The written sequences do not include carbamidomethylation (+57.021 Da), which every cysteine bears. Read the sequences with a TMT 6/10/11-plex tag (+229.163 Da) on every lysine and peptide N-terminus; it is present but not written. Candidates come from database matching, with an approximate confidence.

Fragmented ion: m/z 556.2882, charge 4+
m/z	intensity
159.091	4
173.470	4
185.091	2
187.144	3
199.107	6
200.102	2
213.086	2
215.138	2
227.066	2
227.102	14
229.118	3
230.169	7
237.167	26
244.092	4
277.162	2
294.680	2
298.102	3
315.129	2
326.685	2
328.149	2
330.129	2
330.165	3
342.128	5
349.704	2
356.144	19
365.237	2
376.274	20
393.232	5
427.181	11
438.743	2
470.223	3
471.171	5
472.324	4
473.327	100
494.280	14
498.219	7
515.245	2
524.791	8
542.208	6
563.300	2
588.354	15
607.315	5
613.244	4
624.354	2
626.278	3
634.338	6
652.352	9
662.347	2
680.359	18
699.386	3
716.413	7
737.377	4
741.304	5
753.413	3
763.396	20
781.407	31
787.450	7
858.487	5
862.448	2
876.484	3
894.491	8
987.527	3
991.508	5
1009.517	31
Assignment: YTWTLDPEEAAQDPK (very strong)
PTMs: only the fixed ones; Chemical formula: C95[13C]8H154N20[15N]2O32; Calculated mass: 2221.1309 Da; Error: -3.2 ppm; Explained intensity: 86%; Bond coverage: 13 of 14; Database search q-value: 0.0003; Species: Chaetomium thermophilum; Neutral mass: 2221.124 Da; Stretches of unproven order: P7-E8
Explained peaks:
  473.33 y2
  781.41 b4
  1009.52 b6
  237.17 y2++
  376.27 y1
  763.40 b4-H2O
  356.14 internal-PEE
  680.36 b3
  588.35 y3
  227.10 internal-PE
  494.28 b2
  427.18 internal-PEEA
  894.49 b5
  716.41 y4
  230.17 whole tag
  787.45 y5
  498.22 internal-PEEAA
  199.11 internal-PE-CO
  471.17 internal-DPEE
  607.32 y9++
  393.23 b1
  342.13 internal-DPE
  858.49 y6
  991.51 b6-H2O
  244.09 internal-QD
  159.09 Imm-W
  229.12 internal-LD
  753.41 a4
  699.39 y4-NH3
  330.17 internal-TLD
  187.14 internal-TL-CO
  876.48 b5-H2O
  626.28 internal-PEEAAQ
  987.53 y7
  213.09 internal-DP
  200.10 internal-AQ
  349.70 y4-H2O++
  185.09 internal-DP-CO
  662.35 b3-H2O
  294.68 y3++
  365.24 a1
  330.13 internal-EEA
  315.13 internal-AQD
  215.14 internal-TL

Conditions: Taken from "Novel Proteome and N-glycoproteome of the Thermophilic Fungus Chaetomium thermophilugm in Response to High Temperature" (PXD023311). Source species: Thermochaetoides thermophila. Sample conditions: strain: CGMCC 3.17990; material: mycelium; medium: CCM medium; time: 3 days growth; temperature: 30, 50 and 55 °C mixed in one TMT set; fraction: 7. Proteins were digested with trypsin. Fragmentation was carried out by HCD, with Q Exactive Plus as the instrument.